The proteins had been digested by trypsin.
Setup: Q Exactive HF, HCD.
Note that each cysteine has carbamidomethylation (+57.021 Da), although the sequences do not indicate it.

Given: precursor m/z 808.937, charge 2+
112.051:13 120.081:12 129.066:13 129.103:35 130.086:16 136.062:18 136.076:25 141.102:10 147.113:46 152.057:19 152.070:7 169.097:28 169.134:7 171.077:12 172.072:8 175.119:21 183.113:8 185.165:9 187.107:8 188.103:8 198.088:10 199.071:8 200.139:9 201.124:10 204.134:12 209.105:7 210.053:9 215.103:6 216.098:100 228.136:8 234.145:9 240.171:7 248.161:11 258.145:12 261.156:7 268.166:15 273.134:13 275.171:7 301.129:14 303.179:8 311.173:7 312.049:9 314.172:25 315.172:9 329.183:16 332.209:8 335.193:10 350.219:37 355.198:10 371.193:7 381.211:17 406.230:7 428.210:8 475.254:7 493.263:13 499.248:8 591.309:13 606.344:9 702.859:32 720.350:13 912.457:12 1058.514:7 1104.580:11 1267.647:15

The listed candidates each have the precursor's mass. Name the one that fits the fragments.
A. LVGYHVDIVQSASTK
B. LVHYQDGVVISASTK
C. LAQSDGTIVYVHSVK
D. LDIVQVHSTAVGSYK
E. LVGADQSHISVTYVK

Option B: LVHYQDGVVISASTK.

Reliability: 0.99
Peak assignments: 129.103: y1-H2O, 130.086: y1-NH3, 136.076: imm Y, 147.113: y1, 185.165: a2, 248.161: y2, 332.209: b3-H2O, 335.193: y3, 350.219: b3, 371.193: internal DGVV, 406.230: y4, 475.254: y5-H2O, 493.263: y5, 606.344: y6, 702.859: y13 2+, 912.457: b8, 1104.580: y11, 1267.647: y12